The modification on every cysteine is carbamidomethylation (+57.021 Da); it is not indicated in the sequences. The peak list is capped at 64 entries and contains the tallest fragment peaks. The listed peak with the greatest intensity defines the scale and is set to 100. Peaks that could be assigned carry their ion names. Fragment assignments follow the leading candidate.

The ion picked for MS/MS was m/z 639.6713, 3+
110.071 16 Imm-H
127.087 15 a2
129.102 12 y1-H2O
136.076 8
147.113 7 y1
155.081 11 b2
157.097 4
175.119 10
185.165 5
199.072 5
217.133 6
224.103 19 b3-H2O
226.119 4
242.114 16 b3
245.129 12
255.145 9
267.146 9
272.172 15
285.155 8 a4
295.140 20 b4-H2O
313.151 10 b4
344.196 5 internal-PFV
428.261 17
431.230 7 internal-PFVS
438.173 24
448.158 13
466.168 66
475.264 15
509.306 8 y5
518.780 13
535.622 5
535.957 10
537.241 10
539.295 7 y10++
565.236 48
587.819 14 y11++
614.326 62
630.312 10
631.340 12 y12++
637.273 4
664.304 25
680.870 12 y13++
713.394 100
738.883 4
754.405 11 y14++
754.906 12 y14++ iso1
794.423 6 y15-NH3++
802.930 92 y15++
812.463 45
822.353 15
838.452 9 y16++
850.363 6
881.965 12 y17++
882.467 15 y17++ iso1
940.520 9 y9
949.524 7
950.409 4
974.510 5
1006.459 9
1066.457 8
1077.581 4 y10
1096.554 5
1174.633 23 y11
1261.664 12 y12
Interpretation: GPSAPFVSPHSSTRPPPAK
Assignment confidence: 99%
Lower-ranked matches: none
Modifications: none | Error: +0.8 ppm | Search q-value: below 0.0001 | Protein match: 28S rRNA (cytosine-C(5))-methyltransferase (Nop2, Q922K7) | Protein's organism: Mus musculus | Order not fixed by the main ion series: G1-P2, S11-R14, P15-A18

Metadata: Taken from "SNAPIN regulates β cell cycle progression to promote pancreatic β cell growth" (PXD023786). The sample material stems from Mus musculus. Sample details: strain: Min6; material: pancreatic beta cell line cells; treatment: anti-Flag pull-down; extract: Flag immunoprecipitation eluate. Protease: trypsin. How were the spectra acquired? On Orbitrap Fusion Lumos, using HCD.